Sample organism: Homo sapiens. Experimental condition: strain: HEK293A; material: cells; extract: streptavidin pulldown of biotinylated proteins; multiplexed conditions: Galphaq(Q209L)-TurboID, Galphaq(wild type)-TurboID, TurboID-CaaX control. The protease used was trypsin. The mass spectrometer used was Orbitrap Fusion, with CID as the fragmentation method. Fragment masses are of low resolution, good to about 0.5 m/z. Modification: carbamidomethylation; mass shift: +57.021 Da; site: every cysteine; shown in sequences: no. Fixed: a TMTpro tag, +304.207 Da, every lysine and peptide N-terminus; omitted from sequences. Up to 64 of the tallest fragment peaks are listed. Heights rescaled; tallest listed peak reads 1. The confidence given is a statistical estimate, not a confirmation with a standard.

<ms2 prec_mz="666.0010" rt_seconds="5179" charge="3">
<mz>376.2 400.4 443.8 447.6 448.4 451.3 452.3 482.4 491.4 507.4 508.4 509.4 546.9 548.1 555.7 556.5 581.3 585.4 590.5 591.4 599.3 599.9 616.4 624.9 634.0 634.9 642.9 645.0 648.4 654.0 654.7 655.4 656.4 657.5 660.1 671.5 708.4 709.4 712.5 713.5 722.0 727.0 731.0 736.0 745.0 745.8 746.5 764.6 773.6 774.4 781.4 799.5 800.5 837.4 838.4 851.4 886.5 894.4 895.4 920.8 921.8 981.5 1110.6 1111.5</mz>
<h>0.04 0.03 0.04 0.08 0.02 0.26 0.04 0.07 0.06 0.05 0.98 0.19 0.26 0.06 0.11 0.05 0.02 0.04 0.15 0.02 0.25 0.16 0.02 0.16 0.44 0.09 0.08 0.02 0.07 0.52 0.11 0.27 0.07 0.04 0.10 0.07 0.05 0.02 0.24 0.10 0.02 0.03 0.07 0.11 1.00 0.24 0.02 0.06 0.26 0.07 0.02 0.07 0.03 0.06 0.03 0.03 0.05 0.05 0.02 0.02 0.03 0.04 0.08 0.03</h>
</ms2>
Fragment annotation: 451.3 -> y1 +K, 508.4 -> y2 +G, 655.4 -> y3 +F, 712.5 -> y4 +G, 799.5 -> y5 +S, 886.5 -> y6 +S, 443.8 -> y6^2+, 645.0 -> y10^2+, 376.2 -> b1 +A, 708.4 -> b4 +ATC, 837.4 -> b5 +E, 894.4 -> b6 +G, 981.5 -> b7 +S, 1110.6 -> b8 +E, 555.7 -> b8^2+, 599.3 -> b9^2+ +S, 642.9 -> b10^2+ +S, 745.0 -> b12^2+ +GF, 773.6 -> b13^2+ +G, 781.4 -> y5-18, 546.9 -> b8-18^2+, 590.5 -> b9-18^2+, 634.0 -> b10-18^2+, 736.0 -> b12-18^2+, 660.1 -> prec-18^3+, 452.3 -> y1 13C, 509.4 -> y2 13C, 656.4 -> y3 13C, 709.4 -> b4 13C, 713.5 -> y4 13C, 800.5 -> y5 13C, 838.4 -> b5 13C, 895.4 -> b6 13C, 1111.5 -> b8 13C
Candidate: AATCEGSESSGFGK (near certain, 99%)
Mods: only the fixed ones; Molecular formula: C71[13C]14H136N18[15N]4O30S; Precursor error: -2.6 ppm; Cleavages seen: 11 of 13; From protein: Centrosomal protein of 131 kDa (CEP131, Q9UPN4); Protein positions: 215-228; Precursor neutral mass: 1994.981 Da